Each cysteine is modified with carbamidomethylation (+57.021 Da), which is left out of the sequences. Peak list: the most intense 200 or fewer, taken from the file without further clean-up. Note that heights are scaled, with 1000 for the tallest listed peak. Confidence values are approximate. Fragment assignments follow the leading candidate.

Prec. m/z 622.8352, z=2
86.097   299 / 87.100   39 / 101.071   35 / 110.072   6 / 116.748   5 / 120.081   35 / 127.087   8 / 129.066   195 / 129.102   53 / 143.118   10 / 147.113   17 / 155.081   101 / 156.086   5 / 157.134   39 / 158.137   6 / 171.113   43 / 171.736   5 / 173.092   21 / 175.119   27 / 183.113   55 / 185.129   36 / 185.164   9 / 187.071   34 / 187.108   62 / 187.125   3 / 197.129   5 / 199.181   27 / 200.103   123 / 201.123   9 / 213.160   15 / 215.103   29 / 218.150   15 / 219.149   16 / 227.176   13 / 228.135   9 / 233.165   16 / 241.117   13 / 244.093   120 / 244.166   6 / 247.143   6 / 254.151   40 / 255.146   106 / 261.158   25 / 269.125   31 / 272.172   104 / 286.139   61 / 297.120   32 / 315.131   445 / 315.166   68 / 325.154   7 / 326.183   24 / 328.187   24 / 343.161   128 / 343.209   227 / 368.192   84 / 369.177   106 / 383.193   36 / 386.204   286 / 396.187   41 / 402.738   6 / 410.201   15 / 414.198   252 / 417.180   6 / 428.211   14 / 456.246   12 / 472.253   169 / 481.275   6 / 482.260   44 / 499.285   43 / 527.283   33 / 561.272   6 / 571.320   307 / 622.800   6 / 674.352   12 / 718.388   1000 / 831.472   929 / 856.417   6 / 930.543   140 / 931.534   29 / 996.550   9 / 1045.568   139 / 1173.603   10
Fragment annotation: 175.119 (y1+), 272.172 (y2+), 343.209 (y3+), 472.253 (y4+), 571.320 (y5+), 718.388 (y6+), 831.472 (y7+), 930.543 (y8+), 1045.568 (y9+), 129.066 (b2+), 200.103 (b3+), 315.131 (b4+), 414.198 (b5+), 527.283 (b6+), 674.352 (b7+), 255.146 (y2-NH3+), 326.183 (y3-NH3+), 297.120 (b4-H2O+), 396.187 (b5-H2O+), 101.071 (a2+), 386.204 (a5+), 499.285 (a6+), 185.164 (int(VI-CO)), 187.071 (int(AD)), 187.108 (int(DV-CO)), 213.160 (int(VI)), 215.103 (int(DV)), 219.149 (int(FV-CO)), 233.165 (int(IF-CO)), 244.093 (int(GAD)), 247.143 (int(FV)), 261.158 (int(IF)), 286.139 (int(ADV)), 328.187 (int(DVI)), 343.161 (int(GADV)), 86.097 (L/I immonium), 120.081 (F immonium), 87.100 (L/I immonium iso1)
Putative peptide: AGADVIFVEAPR (99%)
Monoisotopic mass: 1243.6561 Da; Mass error: -0.2 ppm; Explained intensity: 84%; Protein match: Putative isocitrate lyase /carboxyphosphonoenolpyruvate phosphonomutase (NVIE_004460, A0A060HM36); Position in protein: 183-194; Order taken from the database: A1-G2

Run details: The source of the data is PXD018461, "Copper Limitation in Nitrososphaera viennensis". The biological source of the sample is Nitrososphaera viennensis EN76. Sample conditions: strain: EN76; material: cells; treatment: copper limitation (TETA chelator); time: 13 days; extract: TRIzol protein extract. Proteins were cut into peptides with trypsin. Mass spectrometer: Q Exactive Plus. Peaks come from MaxQuant's processed lists, in which most multiply charged fragments are given as 1+.